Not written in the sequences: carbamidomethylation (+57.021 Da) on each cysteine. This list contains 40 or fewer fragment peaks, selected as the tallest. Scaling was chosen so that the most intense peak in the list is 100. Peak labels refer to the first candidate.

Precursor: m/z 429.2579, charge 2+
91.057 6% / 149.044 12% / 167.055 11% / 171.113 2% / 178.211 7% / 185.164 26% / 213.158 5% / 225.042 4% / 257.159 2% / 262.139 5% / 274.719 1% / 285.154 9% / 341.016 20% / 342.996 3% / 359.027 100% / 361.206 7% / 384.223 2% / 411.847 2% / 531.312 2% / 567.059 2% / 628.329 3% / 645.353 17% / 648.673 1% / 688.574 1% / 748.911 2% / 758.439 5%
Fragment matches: a_2 185.164, y_6 645.353, internal ING 285.154, y_3 361.206, b_2 213.158, y_2 262.139, y_7 758.439, y_6-NH3 628.329, y_5 531.312, b_4 384.223
Putative peptide: VINGLVDK (99%)
Modifications: none; Calculated monoisotopic mass: 856.5018 Da; Taxon: Mycolicibacterium smegmatis; Observed mass: 856.501 Da

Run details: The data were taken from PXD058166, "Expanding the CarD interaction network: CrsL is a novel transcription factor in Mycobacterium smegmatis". The sample originates from Mycolicibacterium smegmatis. FLAG pull-downs were used to find interaction partners of the essential transcription factor CarD and of ApeB in Mycobacterium smegmatis. Eluates from CarD-FLAG, ApeB-FLAG and untagged wild-type strains were analysed at exponential and stationary growth phase, one run each. Recorded for this sample: material: cells; genotype: ApeB-FLAG; treatment: anhydrotetracycline induction; dose: 10 ng/mL anhydrotetracycline; time: exponential phase (6 h); medium: Middlebrook 7H9 with 0.2% glycerol and 0.05% Tween 80; extract: anti-FLAG immunoprecipitation eluate. The digesting enzyme was trypsin. Run on Orbitrap Fusion Lumos, fragmented with HCD.